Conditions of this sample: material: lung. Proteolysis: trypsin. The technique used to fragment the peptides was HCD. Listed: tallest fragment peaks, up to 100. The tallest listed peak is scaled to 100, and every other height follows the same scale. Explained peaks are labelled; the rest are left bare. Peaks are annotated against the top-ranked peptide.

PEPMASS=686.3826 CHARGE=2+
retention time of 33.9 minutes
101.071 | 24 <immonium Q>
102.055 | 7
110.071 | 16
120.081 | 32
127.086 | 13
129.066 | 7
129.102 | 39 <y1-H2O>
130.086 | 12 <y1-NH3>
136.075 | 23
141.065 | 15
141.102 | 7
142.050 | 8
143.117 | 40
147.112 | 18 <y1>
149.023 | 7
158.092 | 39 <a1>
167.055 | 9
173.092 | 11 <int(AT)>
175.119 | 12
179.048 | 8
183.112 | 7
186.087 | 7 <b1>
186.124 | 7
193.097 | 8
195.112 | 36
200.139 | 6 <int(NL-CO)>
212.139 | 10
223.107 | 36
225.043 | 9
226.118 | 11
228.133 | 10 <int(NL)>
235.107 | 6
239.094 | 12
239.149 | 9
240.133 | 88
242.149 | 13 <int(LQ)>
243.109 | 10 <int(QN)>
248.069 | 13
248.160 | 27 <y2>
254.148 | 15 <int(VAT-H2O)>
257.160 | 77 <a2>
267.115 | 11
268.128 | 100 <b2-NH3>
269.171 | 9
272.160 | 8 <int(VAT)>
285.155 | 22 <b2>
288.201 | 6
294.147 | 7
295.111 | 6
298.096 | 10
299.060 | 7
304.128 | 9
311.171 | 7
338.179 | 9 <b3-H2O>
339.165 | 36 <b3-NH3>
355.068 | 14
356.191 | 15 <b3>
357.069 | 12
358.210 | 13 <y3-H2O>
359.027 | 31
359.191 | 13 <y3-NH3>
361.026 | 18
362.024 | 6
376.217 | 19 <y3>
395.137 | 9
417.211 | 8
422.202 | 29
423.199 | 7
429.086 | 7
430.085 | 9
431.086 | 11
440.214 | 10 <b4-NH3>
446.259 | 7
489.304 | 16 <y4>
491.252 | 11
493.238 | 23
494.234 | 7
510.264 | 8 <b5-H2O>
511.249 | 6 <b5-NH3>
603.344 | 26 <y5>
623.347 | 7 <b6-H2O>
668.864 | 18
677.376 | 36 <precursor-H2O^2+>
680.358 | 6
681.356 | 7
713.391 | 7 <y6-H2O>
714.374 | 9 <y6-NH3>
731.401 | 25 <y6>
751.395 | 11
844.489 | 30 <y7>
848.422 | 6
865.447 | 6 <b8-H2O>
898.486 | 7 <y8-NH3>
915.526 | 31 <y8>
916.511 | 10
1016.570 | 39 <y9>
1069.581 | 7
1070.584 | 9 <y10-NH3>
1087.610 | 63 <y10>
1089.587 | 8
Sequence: (+57.02)-QVATALQNLQTK
Confidence: 0.65
Precursor neutral mass: 1370.751 Da